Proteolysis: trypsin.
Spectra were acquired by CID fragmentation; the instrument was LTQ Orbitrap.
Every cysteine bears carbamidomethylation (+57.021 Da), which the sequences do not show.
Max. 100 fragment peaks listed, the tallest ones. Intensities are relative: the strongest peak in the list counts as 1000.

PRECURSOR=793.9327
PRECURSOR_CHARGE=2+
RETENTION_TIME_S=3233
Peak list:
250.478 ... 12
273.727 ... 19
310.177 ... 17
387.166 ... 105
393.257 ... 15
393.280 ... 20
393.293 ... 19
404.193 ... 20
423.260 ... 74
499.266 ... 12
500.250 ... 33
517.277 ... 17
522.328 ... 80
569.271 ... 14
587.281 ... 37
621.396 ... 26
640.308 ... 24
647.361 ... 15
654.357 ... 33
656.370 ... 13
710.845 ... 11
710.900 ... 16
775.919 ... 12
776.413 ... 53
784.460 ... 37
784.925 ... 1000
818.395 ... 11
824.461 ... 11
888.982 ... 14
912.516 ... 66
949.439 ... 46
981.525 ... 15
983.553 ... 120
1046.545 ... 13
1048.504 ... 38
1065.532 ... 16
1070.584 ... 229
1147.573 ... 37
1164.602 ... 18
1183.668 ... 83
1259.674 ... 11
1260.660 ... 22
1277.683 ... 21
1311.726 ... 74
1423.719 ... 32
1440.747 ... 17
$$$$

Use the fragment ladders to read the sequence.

The precursor ion at m/z 793.9327 carries charge 2+, so its neutral mass is 1585.851 Da.

y series (read from the C-terminus; start 19.018, water plus a proton):
y2 310.177: +291.159 = a gap that fits K + Y (order open)
y3 423.260: +113.083 = L/I
y4 522.328: +99.068 = V
y5 621.396: +99.068 = V
y6 784.460: +163.064 = Y
y7 912.516: +128.056 = Q
y8 983.553: +71.037 = A
y9 1070.584: +87.031 = S
y10 1183.668: +113.084 = L/I
y11 1311.726: +128.058 = Q
Going from the last y ion to the whole peptide (MH+): 275.13 = a gap that fits F + Q, or K + M(+15.99) (order open)

Starting from a proton (1.007), the b series reads from the N-terminus:
b 404.193: +403.186 = a stretch of undetermined residues
b 517.277: +113.084 = L/I
b 1065.532: +548.255 = a stretch of undetermined residues
b 1164.602: +99.070 = V
b 1277.683: +113.081 = L/I
b 1440.747: +163.064 = Y
What is left from the last b ion to MH+ less water: 128.10 = K

Sequence with mass gaps: <gap 275.13>QLSAQYVVLYK. L is written for L/I.

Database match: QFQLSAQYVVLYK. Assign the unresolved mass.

- QF: calculated 275.127, observed 275.13
Calculated mass 1585.850 Da; observed 1585.851 Da.

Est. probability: 0.99
Fragment matches: prec-H2O(2+) 784.93, y9 1070.58, y8 983.55, b3-NH3 387.17, y10 1183.67, y4 522.33, y3 423.26, y11 1311.73, y7 912.52, b8-NH3 949.44, b9-NH3 1048.50, b10-NH3 1147.57, y6 784.46, b5-NH3 587.28, b4-NH3 500.25, b12-NH3 1423.72, y5 621.40, b11-NH3 1260.66, b11 1277.68, b3 404.19, b10 1164.60, b4 517.28, b12 1440.75, y2 310.18, b9 1065.53, y11-H2O(2+) 647.36, y11(2+) 656.37, b4-H2O 499.27, b11-H2O 1259.67